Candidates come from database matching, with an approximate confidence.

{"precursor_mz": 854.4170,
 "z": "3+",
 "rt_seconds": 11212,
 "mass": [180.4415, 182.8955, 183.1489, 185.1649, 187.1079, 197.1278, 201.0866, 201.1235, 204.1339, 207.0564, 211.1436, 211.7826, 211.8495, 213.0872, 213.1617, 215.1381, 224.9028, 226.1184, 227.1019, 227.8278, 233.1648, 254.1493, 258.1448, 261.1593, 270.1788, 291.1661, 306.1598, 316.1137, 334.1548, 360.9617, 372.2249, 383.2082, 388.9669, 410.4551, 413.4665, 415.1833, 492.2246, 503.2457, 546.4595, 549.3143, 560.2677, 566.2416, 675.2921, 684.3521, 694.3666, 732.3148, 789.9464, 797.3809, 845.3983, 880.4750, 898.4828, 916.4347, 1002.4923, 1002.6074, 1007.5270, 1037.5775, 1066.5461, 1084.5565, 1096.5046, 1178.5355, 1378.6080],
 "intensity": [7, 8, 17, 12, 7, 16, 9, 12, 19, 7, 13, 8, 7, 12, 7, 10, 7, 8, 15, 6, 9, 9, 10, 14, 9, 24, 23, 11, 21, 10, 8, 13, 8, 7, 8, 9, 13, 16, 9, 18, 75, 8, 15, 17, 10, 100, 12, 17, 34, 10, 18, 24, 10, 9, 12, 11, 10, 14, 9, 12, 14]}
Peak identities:
| m/z | ion |
|---|---|
| 732.3148 | y8 |
| 560.2677 | y6 |
| 845.3983 | y9 |
| 291.1661 | y3 |
| 916.4347 | y10 |
| 306.1598 | a2 |
| 334.1548 | b2 |
| 204.1339 | y2 |
| 898.4828 | b8 |
| 183.1489 | int. PL-CO |
| 684.3521 | b6-H2O |
| 197.1278 | int. PV |
| 503.2457 | y5 |
| 675.2921 | y7 |
| 1084.5565 | b9 |
| 1378.6080 | y14 |
| 383.2082 | int. PVW |
| 492.2246 | b4 |
| 211.1436 | int. PL |
| 213.0872 | int. PD |
| 1178.5355 | y12 |
| 316.1137 | int. AED |
| 1066.5461 | b9-H2O |
| 880.4750 | b8-H2O |
| 201.0866 | int. AE |
| 415.1833 | int. VAED |
| 187.1079 | y2-NH3 |
Potential peptides:
* FWGTPLPVWVAEDFAIGDGPDSGK: firm, 99%
PTMs: none
Formula: C121H169N27O35
Theoretical neutral mass: 2560.2274 Da
Mass error: +0.7 ppm
Explained intensity: 63%
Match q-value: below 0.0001
Source protein: Isoleucine--tRNA ligase (ileS, Q8KFL5)
Protein's organism: Chlorobaculum tepidum
Precursor neutral mass: 2560.229 Da
Order taken from the database: F1-W2, G3-T4, P5-V8, A11-E12, D13-F14, P20-D21, G23-K24

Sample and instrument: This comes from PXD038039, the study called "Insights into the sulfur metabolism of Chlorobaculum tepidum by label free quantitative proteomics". Organism(s): Chlorobaculum tepidum TLS. The peptides come from proteins digested with trypsin. The fragmentation method was HCD.